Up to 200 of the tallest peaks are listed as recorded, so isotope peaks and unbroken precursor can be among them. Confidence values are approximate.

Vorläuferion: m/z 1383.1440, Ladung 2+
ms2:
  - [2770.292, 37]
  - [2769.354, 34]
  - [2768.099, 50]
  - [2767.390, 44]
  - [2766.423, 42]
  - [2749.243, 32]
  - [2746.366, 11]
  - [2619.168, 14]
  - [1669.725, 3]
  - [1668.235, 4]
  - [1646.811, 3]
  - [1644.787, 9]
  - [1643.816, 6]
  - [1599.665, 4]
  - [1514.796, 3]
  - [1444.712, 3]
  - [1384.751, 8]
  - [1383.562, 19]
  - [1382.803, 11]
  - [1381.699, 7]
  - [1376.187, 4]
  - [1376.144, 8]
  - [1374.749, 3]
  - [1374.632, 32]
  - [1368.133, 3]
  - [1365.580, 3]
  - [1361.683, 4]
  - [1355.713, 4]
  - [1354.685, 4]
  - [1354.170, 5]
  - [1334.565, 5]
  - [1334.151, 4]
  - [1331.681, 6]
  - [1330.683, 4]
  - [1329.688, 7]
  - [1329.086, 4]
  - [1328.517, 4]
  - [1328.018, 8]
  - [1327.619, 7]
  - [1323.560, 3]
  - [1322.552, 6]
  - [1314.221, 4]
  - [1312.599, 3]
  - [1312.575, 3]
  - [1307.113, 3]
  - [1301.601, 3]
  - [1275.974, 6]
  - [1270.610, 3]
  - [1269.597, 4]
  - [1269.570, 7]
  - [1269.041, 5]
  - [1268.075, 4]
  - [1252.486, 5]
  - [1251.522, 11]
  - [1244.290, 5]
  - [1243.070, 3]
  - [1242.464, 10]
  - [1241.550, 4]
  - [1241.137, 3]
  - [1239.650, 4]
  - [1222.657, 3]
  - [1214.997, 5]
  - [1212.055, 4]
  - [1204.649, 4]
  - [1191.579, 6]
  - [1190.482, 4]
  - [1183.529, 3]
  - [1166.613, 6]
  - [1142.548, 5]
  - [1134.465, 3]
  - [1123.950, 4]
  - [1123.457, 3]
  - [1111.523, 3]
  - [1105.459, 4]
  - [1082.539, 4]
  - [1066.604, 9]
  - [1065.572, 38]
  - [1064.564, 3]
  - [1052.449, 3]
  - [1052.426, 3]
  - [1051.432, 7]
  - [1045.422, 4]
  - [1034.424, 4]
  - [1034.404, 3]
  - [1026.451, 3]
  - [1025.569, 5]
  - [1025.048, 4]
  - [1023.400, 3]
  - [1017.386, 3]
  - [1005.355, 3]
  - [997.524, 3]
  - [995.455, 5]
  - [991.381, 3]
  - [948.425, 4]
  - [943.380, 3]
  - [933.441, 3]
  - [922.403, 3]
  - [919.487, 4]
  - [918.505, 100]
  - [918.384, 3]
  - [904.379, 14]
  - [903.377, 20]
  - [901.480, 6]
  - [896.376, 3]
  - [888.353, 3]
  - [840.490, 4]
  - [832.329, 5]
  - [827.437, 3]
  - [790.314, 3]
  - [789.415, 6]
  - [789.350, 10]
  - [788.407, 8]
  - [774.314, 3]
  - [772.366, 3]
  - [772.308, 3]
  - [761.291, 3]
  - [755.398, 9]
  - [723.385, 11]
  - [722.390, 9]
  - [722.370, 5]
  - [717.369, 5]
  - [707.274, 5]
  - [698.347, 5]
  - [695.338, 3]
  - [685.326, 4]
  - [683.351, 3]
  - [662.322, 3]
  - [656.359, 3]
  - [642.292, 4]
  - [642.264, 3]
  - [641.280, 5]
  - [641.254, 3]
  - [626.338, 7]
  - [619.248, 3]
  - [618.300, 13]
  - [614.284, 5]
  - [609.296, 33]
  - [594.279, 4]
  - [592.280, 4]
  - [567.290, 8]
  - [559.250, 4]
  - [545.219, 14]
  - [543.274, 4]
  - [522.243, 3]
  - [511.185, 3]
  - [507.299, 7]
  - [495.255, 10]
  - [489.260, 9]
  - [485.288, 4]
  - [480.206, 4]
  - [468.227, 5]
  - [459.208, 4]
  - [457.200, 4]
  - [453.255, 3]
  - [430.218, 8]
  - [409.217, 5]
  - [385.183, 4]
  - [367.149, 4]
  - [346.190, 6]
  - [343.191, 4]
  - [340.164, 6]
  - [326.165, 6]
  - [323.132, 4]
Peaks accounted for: 495.255 (y4), 609.296 (y5), 722.390 (y6), 918.505 (y8), 1065.572 (y9), 1166.613 (y10), 1329.688 (y11), 722.370 (y12++), 1643.816 (y14), 385.183 (b4), 545.219 (b5), 789.350 (b7), 1051.432 (b9), 1251.522 (b11), 1322.552 (b12), 1599.665 (b14), 2619.168 (b23), 592.280 (y5-NH3), 901.480 (y8-NH3), 641.280 (b6-NH3), 772.308 (b7-NH3), 1034.424 (b9-NH3), 1105.459 (b10-NH3), 1374.632 (prec-NH3++), 1052.426 (b9 isotope), 1323.560 (b12 isotope), 1330.683 (y11 isotope), 1331.681 (y11 2nd isotope)
ID: NNGVC[+57.0215]IMDFAEANYTFPVINSNFK
Estimated confidence: high
Formula: C123H181N31O38S2
Precursor mass error: +3.9 ppm
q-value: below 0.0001
Observed mass: 2764.273 Da

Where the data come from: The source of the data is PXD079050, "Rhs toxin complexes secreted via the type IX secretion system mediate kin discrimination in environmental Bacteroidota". organism=Chryseobacterium nematophagum. Sample details: material: culture supernatant (secreted proteins); time: overnight culture; extract: TCA precipitation. Peptides were produced with trypsin as the protease. The peptides were measured on timsTOF HT.